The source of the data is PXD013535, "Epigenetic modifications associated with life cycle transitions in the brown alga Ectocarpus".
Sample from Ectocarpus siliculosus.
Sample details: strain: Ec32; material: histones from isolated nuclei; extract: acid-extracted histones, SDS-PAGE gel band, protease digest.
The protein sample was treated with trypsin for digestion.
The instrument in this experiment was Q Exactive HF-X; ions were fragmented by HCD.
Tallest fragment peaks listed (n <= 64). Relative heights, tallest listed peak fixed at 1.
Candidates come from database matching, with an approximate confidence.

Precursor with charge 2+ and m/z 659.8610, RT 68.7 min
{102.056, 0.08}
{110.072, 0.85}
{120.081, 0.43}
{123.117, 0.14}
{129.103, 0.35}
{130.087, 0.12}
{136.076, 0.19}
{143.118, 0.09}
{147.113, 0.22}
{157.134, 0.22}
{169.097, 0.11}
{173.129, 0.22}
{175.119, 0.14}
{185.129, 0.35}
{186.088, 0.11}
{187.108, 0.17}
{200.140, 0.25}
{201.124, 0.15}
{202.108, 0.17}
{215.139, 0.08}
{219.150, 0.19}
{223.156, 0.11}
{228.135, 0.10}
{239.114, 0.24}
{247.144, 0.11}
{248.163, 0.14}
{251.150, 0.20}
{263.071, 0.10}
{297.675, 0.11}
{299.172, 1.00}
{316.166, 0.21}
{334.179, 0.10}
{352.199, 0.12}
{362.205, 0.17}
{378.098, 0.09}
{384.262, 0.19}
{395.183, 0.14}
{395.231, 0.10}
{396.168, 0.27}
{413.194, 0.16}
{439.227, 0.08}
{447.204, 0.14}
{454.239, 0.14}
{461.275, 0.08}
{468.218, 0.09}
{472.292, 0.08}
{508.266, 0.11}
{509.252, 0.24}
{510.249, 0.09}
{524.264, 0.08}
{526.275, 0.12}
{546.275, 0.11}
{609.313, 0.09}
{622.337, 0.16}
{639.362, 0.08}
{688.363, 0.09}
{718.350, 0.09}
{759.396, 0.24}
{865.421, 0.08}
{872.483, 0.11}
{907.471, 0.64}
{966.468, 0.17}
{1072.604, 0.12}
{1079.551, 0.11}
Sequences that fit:
1. LANLPAFMVTNK | high, 99%
Error: -3.1 ppm
Matched intensity: 37%
Backbone bonds with an ion: 6 of 11
Source protein: Tic22-like (Esi_0371_0006, D7FZH1)
Location: 171-182
Protein's organism: Ectocarpus siliculosus
Neutral mass: 1317.707 Da
Peak labels:
m/z 299.172: b3
m/z 907.471: y8
m/z 120.081: imm. F
m/z 185.129: b2
m/z 129.103: y1-H2O
m/z 147.113: y1
m/z 157.134: a2
m/z 316.166: internal PAF
m/z 362.205: y3
m/z 454.239: y8^2+
m/z 447.204: internal PAFM
m/z 130.087: y1-NH3
m/z 546.275: internal PAFMV
m/z 395.231: b4-NH3
m/z 461.275: y4
Probable co-eluting peptide: QFHLIM(+15.99)DDVSITHLTFGHEFTK (4+, m/z 658.83): y2 248.163, b3 413.194, b4 526.275, b5 639.362, y6 718.350, y7 865.421, y8 966.468, y9 1079.551